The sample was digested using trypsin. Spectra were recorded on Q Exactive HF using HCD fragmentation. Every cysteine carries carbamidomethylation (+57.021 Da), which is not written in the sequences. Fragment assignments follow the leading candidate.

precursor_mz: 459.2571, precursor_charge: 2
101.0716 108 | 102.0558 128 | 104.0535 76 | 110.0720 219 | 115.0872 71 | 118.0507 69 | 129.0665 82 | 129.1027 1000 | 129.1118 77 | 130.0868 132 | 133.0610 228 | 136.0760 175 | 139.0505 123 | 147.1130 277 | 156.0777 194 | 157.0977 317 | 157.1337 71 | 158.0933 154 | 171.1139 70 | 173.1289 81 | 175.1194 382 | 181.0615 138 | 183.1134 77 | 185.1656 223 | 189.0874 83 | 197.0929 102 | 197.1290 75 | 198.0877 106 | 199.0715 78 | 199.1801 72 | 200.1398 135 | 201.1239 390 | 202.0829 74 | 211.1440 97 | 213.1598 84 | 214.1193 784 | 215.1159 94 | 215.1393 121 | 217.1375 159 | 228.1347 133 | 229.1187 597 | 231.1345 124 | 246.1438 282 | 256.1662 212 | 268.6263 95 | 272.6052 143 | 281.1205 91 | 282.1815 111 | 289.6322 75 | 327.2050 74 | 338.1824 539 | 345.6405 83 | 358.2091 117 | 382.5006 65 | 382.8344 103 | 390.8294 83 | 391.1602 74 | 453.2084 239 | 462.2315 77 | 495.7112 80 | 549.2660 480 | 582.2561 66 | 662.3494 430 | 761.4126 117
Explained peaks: 147.1130 y1 +K, 462.2315 y4 +NNS, 549.2660 y5 +S, 662.3494 y6 +L, 761.4126 y7 +V, 157.0977 b2 +GV, 256.1662 b3 +V, 130.0868 y1-17, 129.1027 a2
Best candidate: GVVLSNNSK, secure, 99%
Formula: C38H68N12O14
Mass error: +2.0 ppm
Intensity explained: 27%
Backbone bonds with an ion: 5 of 8
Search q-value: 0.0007
Order not fixed by the main ion series: G1-V2, N6-S8